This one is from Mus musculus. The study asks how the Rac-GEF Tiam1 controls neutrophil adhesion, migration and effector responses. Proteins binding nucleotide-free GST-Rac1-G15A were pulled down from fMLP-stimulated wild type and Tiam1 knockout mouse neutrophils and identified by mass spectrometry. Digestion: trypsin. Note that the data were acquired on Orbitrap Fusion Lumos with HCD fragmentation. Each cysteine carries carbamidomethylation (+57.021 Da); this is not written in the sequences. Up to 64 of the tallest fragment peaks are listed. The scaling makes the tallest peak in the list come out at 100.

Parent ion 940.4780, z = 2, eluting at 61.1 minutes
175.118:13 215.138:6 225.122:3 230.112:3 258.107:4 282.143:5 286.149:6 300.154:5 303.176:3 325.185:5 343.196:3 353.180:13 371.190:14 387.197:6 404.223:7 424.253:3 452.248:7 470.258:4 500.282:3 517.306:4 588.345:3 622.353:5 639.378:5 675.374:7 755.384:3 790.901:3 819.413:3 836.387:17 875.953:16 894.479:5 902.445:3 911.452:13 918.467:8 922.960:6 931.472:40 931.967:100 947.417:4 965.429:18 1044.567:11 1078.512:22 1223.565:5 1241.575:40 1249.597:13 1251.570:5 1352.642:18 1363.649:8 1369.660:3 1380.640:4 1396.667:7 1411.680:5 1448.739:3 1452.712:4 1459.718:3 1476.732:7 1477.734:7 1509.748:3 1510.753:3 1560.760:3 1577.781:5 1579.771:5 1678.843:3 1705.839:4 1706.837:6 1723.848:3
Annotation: 175.12: y(1); 303.18: y(2); 404.22: y(3); 517.31: y(4); 588.35: y(5); 675.37: y(6); 755.38: y(12)(2+); 790.90: y(13)(2+); 819.41: y(14)(2+); 875.95: y(15)(2+); 300.15: b(3); 371.19: b(4); 470.26: b(5); 1363.65: b(12); 1476.73: b(13); 1577.78: b(14); 1705.84: b(15); 286.15: y(2)-NH3; 387.20: y(3)-NH3; 500.28: y(4)-NH3; 947.42: y(8)-NH3; 1223.57: y(10)-NH3; 225.12: b(2)-H2O; 282.14: b(3)-H2O; 353.18: b(4)-H2O; 452.25: b(5)-H2O; 622.35: b(6)-H2O; 1459.72: b(13)-NH3; 1560.76: b(14)-NH3; 215.14: a(2); 343.20: a(4); 1448.74: a(13); 931.47: prec-H2O(2+); 931.97: prec-NH3(2+); 230.11: int TQ; 1477.73: b(13)+i; 1706.84: b(15)+i
First choice: EIGAVK[Acetyl]YLECSALTQR
Probability correct: 70%
Other contenders: none
Observed mass: 1878.941 Da